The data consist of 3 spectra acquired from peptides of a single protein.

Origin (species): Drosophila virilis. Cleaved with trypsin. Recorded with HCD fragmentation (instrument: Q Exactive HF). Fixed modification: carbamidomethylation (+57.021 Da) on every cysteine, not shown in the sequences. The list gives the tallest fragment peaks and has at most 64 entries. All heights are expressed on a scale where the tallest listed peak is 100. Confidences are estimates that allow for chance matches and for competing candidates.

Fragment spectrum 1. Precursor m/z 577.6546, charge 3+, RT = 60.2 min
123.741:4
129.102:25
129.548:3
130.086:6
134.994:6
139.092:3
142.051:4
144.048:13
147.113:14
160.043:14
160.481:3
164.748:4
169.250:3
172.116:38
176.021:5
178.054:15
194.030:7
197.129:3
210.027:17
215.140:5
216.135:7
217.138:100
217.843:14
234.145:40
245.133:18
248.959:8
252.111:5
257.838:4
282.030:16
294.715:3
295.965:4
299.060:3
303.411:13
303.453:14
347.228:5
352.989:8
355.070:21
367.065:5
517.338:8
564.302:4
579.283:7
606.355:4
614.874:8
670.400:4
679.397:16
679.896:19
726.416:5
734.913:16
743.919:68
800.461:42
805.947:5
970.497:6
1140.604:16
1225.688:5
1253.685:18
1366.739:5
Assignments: a(2) 217.138, y(13)++ 743.919, y(14)++ 800.461, y(2) 234.145, y(1)-H2O 129.102, y(12)++ iso1 679.896, b(2) 245.133, y(13)-H2O++ 734.913, y(12)++ 679.397, y(1) 147.113, y(11)++ 614.874, y(5) 517.338, y(2)-H2O 216.135, y(1)-NH3 130.086, y(3) 347.228
What it could be:
1) MLEEQSQRVLGLISK, probability 0.99

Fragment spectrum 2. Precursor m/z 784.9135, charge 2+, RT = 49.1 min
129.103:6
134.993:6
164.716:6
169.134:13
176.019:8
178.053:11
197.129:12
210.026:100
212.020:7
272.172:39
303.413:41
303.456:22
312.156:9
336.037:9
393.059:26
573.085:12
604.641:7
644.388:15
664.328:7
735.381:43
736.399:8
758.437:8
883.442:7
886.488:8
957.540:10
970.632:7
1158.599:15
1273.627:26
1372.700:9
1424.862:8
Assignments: y(13)++ 735.381, y(2) 272.172, y(11) 1273.627, y(10) 1158.599, y(5) 644.388, a(2) 169.134, b(2) 197.129, y(8) 957.540, int. PVD 312.156, y(12) 1372.700, y(6) 758.437, y(7) 886.488
What it could be:
1) VPVDNSAQNPFKPR, probability 0.99

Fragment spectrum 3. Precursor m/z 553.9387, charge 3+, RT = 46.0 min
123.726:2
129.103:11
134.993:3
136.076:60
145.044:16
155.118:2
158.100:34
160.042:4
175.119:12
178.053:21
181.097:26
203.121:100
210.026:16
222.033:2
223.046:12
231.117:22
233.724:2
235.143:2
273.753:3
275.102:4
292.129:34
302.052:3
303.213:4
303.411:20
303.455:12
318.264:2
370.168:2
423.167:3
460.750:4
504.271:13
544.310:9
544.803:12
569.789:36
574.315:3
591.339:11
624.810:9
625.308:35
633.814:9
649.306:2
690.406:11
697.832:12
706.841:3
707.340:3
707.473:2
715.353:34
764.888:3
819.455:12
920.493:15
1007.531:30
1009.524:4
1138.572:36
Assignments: a(2) 203.121, imm. Y 136.076, y(9) 1138.572, y(9)++ 569.789, y(10)-NH3++ 625.308, int. YQ 292.129, y(11)++ 715.353, y(8) 1007.531, b(2) 231.117, y(7) 920.493, y(8)++ 504.271, y(1) 175.119, y(6) 819.455, y(4) 591.339, y(5) 690.406, y(10)++ 633.814, y(10)-H2O++ 624.810, y(7)++ 460.750, y(2) 303.213, y(12)++ 764.888, y(11)-NH3++ iso1 707.340, y(11)-NH3++ 706.841, int. YQM 423.167, y(4)-NH3 574.315
What it could be:
1) MVYQMSTEVCKKR, probability 0.99

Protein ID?
Exosome complex component 10 homolog (Dvir\GJ23053, B4M173).

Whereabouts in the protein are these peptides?
MLEEQSQRVLGLISK (73-87), VPVDNSAQNPFKPR (201-214), MVYQMSTEVCKKR (453-465).

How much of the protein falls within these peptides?
42 out of 904 residues (5%).